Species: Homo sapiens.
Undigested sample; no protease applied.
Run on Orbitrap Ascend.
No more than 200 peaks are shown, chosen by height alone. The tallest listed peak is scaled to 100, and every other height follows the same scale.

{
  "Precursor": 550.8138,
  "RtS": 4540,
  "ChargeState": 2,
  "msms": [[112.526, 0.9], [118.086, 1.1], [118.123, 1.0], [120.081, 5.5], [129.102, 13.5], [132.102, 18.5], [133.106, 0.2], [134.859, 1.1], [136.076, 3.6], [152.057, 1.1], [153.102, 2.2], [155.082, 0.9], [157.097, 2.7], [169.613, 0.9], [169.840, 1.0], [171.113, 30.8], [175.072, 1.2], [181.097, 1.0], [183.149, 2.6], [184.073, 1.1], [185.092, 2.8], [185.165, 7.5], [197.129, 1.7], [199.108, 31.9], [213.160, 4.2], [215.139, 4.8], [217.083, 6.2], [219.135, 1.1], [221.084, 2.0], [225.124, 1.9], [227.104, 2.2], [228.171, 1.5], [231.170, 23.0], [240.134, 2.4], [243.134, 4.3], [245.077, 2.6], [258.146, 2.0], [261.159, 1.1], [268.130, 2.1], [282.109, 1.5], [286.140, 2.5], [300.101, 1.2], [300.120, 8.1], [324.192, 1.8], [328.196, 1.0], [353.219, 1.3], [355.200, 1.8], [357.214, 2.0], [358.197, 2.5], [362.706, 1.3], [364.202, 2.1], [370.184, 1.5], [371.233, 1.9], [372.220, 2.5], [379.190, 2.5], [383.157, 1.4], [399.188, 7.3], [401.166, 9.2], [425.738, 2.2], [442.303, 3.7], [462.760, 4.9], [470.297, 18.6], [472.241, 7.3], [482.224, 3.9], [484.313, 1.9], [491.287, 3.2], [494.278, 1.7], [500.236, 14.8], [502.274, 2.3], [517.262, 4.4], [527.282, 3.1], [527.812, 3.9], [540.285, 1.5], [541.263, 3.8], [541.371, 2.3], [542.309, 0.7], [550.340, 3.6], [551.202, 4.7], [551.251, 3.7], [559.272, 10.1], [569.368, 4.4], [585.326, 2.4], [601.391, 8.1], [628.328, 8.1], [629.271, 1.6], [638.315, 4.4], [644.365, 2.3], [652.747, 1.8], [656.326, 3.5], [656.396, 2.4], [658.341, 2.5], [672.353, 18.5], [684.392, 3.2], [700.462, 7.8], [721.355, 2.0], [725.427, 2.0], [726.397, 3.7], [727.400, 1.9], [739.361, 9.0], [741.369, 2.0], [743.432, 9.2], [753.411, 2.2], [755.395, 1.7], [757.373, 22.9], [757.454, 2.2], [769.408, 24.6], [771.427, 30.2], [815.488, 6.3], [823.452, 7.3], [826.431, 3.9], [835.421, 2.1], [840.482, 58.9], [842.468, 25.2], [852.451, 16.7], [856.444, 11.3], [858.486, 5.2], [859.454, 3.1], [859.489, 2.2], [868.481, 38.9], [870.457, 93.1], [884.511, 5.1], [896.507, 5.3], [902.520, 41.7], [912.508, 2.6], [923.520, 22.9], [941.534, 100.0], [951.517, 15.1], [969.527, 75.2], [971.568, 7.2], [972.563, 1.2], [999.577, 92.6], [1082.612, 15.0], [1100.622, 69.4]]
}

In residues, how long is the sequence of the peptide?
Number of residues: 10.

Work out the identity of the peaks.
y1: 132.102
y2: 231.170
y5: 601.391
y6: 700.462
y7: 815.488
y8: 902.520
y9: 999.577
b2: 199.108
b3: 286.140
b4: 401.166
b5: 500.236
b6: 628.328
b7: 757.373
b7^2: 379.190
b8: 870.457
b9: 969.527
y2-18: 213.160
y8-18: 884.511
y9-18^2: 491.287
b2-18: 181.097
b3-18: 268.130
b4-18: 383.157
b5-18: 482.224
b7-18: 739.361
b7-18^2: 370.184
b8-18: 852.451
b9-18: 951.517
a2: 171.113
a3: 258.146
a5: 472.241
a8: 842.468
a9: 941.534
precursor: 1100.622
int PS-28: 157.097
int PS: 185.092
int EL-28: 215.139
int EL-18: 225.124
int VK: 228.171
int EL: 243.134
int PSD-18: 282.109
int PSD: 300.120
int VKE: 357.214
int PSDV: 399.188
int VKEL: 470.297
int PSDVK: 527.282
int PSDVKE: 656.326
y1+i: 133.106

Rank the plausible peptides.
TPSDVKELVL (very high)

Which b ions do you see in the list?
b2, b3, b4, b5, b6, b7, b8 and b9.

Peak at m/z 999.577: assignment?
The signal at m/z 999.577 corresponds to y9, namely the last 9 residues (PSDVKELVL), charge 1+.

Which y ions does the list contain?
y1, y2, y5, y6, y7, y8 and y9.

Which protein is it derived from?
Acidic leucine-rich nuclear phosphoprotein 32 family member A (ANP32A, P39687), residues 15 to 24.